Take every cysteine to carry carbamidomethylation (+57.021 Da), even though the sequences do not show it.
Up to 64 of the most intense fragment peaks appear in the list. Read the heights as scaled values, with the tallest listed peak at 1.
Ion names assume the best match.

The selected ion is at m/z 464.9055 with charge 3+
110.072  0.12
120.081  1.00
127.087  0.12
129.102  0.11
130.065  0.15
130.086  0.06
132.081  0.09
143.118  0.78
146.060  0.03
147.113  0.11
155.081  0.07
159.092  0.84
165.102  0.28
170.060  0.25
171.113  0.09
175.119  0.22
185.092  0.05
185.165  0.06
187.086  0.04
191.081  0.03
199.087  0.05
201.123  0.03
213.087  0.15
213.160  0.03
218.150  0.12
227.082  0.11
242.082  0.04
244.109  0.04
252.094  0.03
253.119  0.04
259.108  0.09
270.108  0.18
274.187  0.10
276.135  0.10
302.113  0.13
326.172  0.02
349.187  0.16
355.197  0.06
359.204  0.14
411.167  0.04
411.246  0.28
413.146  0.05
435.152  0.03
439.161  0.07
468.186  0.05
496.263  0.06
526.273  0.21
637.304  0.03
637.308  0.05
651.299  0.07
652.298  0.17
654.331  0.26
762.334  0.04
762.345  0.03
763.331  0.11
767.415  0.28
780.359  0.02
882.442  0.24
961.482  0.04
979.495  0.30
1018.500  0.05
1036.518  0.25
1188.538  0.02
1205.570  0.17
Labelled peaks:
imm H 110.072
internal GP-CO 127.087
a(2) 143.118
internal GP 155.081
imm W 159.092
b(2) 171.113
y(1) 175.119
internal PD-CO 185.092
internal PD 213.087
internal WG 244.109
internal GPD 270.108
y(2) 274.187
internal PDL 326.172
y(3) 411.246
y(4) 526.273
y(5)-NH3 637.304
y(5) 654.331
y(6) 767.415
y(7) 882.442
y(8)-H2O 961.482
y(8) 979.495
y(9)-H2O 1018.500
y(9) 1036.518
y(10)-NH3 1205.570
Top candidate: GIWGPDLQDHVR
Est. probability: 99%
Modified residues: none
Chemical formula: C62H93N19O18
Intensity explained: 54%
Cleavages seen: 10 of 11
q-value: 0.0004

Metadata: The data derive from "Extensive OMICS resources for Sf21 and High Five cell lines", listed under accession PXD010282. Organisms in this study: Spodoptera frugiperda and Trichoplusia ni. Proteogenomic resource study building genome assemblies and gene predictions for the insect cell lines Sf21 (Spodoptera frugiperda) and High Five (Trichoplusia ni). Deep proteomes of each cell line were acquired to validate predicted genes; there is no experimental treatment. Experimental condition: strain: Sf21; material: cells; extract: tryptic peptides, high pH reversed-phase prefractionated; method: MaxQuant Andromeda peak list, HCD FTMS. Peptides were produced with trypsin as the protease. Note that fragments of known charge are reported as if singly charged.